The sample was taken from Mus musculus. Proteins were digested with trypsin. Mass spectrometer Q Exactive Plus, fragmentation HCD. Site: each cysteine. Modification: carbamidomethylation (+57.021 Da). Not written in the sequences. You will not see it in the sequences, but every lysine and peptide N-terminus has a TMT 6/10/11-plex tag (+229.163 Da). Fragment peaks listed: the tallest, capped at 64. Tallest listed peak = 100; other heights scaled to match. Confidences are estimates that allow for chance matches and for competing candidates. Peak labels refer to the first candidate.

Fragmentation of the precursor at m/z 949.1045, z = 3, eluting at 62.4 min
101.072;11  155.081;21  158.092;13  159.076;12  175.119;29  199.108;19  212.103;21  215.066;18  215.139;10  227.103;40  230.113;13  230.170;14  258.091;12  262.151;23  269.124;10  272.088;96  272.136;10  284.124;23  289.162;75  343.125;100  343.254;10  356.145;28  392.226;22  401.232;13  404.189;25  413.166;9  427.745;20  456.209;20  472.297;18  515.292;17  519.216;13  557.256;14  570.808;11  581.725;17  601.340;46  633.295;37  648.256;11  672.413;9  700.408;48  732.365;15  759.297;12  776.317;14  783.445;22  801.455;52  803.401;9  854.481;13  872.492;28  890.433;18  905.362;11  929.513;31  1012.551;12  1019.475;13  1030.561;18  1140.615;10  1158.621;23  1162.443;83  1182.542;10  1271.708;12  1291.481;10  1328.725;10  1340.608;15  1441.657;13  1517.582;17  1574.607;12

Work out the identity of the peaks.
175.119: y1
289.162: y2
404.189: y3
519.216: y4
648.256: y5
776.317: y6
905.362: y7
1162.443: y9
581.725: y9^2+
1291.481: y10
1517.582: y12
759.297: y12^2+
1574.607: y13
343.254: b1
472.297: b2
601.340: b3
700.408: b4
801.455: b5
872.492: b6
929.513: b7
1030.561: b8
1158.621: b9
1271.708: b10
1328.725: b11
158.092: y1-17
272.136: y2-17
783.445: b5-18
854.481: b6-18
1012.551: b8-18
1140.615: b9-18
672.413: a4
155.081: internal GP
159.076: internal GT
199.108: internal PE-28
212.103: internal TQ-18
227.103: internal PE
230.113: internal TQ
258.091: internal PC
284.124: internal GPE
356.145: internal PEE
413.166: internal GPEE
101.072: immonium Q
230.170: intact tag

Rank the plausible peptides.
LEEVTAGTQLGPEEPCEQEDDNR
Est. probability: 0.99

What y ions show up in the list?
y1, y2, y3, y4, y5, y6, y7, y9, y10, y12 and y13.

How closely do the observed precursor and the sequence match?
The deviation from the calculated m/z of 949.1047 is -0.2 ppm.

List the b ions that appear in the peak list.
b1, b2, b3, b4, b5, b6, b7, b8, b9, b10 and b11.